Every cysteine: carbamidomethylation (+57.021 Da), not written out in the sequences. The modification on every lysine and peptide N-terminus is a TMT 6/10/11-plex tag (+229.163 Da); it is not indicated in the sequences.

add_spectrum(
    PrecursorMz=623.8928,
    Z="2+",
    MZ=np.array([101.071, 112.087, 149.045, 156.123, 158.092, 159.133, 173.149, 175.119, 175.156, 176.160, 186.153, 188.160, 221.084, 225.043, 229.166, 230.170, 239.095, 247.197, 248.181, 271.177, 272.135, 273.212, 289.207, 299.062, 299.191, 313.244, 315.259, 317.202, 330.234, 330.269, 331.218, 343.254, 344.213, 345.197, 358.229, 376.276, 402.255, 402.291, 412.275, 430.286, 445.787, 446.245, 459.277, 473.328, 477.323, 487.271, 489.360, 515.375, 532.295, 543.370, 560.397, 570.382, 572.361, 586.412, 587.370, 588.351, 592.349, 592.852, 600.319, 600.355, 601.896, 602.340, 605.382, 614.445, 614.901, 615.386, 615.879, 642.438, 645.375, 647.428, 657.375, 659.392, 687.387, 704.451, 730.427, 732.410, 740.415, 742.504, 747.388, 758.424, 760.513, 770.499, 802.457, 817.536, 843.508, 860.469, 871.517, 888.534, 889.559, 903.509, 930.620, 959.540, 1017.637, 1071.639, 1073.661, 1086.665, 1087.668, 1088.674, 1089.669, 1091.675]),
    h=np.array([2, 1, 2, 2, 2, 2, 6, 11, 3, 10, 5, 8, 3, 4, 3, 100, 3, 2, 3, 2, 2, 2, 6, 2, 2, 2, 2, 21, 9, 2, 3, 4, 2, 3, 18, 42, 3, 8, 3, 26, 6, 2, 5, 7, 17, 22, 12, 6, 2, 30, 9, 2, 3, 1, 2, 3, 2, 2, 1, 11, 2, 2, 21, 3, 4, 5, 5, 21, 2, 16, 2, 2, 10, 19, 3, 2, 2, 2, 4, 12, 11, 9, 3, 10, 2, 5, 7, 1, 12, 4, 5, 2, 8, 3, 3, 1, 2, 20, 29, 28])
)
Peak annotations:
376.276 → y1 +K
489.360 → y2 +L
560.397 → y3 +A
647.428 → y4 +S
760.513 → y5 +L
889.559 → y6 +E
358.229 → b1 +Q
487.271 → b2 +E
600.355 → b3 +L
687.387 → b4 +S
758.424 → b5 +A
543.370 → y3-NH3
742.504 → y5-H2O
740.415 → b5-H2O
330.234 → a1
459.277 → a2
572.361 → a3
659.392 → a4
730.427 → a5
101.071 → Imm-Q
230.170 → whole tag
Call: QELSALK
Estimated confidence: firm
Other possibilities: none close
Modifications: only the fixed ones | Matched intensity: 42% | Bonds covered: 6 of 6 | From protein: General vesicular transport factor p115 (Uso1, P41542) | Protein's organism: Rattus norvegicus | Measured neutral mass: 1245.771 Da | Order not fixed by the main ion series: none

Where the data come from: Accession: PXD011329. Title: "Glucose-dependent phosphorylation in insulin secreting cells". The sample material stems from Rattus norvegicus. Recorded for this sample: strain: INS-1E; material: cell lysate; medium: Krebs-Ringer bicarbonate HEPES buffer; multiplexed conditions: high glucose 16.7 mM and low glucose 2.5 mM at 5, 30 and 60 min. Proteins were cut into peptides with trypsin. Analysis was carried out on LTQ Orbitrap Elite.